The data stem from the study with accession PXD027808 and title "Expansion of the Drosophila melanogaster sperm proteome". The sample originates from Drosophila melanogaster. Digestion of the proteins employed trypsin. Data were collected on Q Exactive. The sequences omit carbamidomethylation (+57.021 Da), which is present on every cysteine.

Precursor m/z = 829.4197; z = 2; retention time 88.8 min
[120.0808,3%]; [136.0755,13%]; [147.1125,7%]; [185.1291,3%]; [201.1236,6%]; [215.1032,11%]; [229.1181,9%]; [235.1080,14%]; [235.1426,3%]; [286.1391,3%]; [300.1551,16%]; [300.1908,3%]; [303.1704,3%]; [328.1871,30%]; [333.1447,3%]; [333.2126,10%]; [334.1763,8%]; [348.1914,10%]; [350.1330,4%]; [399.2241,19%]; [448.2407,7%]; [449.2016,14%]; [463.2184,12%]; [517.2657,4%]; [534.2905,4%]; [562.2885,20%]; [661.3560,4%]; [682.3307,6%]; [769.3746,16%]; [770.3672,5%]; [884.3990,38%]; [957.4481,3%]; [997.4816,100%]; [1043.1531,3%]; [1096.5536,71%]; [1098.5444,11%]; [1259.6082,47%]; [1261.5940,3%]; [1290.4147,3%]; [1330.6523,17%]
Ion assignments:
147.1125: y1
333.2126: y3
448.2407: y4
769.3746: y7
884.3990: y8
997.4816: y9
1096.5536: y10
1259.6082: y11
1330.6523: y12
215.1032: b2
328.1871: b3
399.2241: b4
562.2885: b5
661.3560: b6
300.1908: a3
534.2905: a5
185.1291: internal IA
201.1236: internal DI-CO
229.1181: internal DI
235.1080: internal AY
300.1551: internal DIA
334.1763: internal AYV
348.1914: internal IAY
350.1330: internal SFD
449.2016: internal FDSV
463.2184: internal DIAY
120.0808: imm(F)
136.0755: imm(Y)
Interpretation: VDIAYVIDSSFDSVK, confident
Modified residues: none | Elemental formula: C75H116N16O26 | Monoisotopic mass: 1656.8247 Da | Explained intensity: 91% | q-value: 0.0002 | Source protein: Apolipophorins (apolpp, Q9V496) | Species: Drosophila melanogaster | Residues the ladder does not order: V1-D2, S9-F11, S13-V14